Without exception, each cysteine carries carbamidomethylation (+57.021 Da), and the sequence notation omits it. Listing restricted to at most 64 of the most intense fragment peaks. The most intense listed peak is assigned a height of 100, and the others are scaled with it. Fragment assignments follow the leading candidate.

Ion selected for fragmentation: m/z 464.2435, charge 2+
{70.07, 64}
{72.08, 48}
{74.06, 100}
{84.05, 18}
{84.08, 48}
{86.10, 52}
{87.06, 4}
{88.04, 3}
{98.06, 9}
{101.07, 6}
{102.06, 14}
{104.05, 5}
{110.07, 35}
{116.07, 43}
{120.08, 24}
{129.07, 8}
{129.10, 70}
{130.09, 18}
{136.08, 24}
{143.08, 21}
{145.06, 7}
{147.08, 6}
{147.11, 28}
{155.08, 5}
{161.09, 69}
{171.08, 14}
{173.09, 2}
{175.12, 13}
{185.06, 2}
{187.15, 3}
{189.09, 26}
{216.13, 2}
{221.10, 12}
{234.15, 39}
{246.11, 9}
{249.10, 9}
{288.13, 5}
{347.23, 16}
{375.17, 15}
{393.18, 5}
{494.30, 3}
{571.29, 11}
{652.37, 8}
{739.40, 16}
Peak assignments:
147.11 y1 +K
234.15 y2 +S
347.23 y3 +I
494.30 y4 +F
652.37 y6 +GT
739.40 y7 +S
189.09 b2 +TS
129.10 y1-H2O
130.09 y1-NH3
216.13 y2-H2O
171.08 b2-H2O
74.06 a1
161.09 a2
145.06 int SG
246.11 int SGT
393.18 int SGTF
84.08 imm. K-NH3
86.10 imm. L/I
120.08 imm. F
Rank 1: TSSGTFISK
How sure: near certain, 99%
Modified residues: none
Calculated monoisotopic mass: 926.4709 Da
Matched intensity: 59%
Bonds covered: 6 of 8
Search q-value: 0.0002
Precursor neutral mass: 926.472 Da

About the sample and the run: Species of origin: Arabidopsis thaliana. Conditions of this sample: strain: Col-0; material: roots; treatment: naphthyl acetic acid; dose: 5 µM; time: 3 days after treatment (17 days growth); medium: 0.3x Murashige and Skoog, 1% sucrose, liquid; extract: anti-GFP co-immunoprecipitation of crosslinked microsomes. Digestion enzyme: trypsin. Measured on Q Exactive.